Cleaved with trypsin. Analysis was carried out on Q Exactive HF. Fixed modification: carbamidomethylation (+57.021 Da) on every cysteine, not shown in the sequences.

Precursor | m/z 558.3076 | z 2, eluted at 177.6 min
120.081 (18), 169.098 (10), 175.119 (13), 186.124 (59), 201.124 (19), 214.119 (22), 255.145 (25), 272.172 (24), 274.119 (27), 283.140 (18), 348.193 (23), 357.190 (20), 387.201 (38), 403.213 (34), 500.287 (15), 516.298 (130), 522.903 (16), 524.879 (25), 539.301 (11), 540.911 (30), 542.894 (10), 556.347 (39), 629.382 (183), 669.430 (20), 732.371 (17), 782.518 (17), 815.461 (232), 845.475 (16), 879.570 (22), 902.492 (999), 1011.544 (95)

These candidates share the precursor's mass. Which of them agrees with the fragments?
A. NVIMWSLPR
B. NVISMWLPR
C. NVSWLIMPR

Answer: C (NVSWLIMPR). Count of matched b and y ions: 4 for A, 4 for B and 8 for C.

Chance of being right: 99%
Identified fragments: 175.119: y1 | 186.124: a2 | 214.119: b2 | 255.145: y2-NH3 | 272.172: y2 | 274.119: SW internal | 283.140: b3-H2O | 387.201: SWL internal | 403.213: y3 | 500.287: SWLI internal | 516.298: y4 | 629.382: y5 | 815.461: y6 | 902.492: y7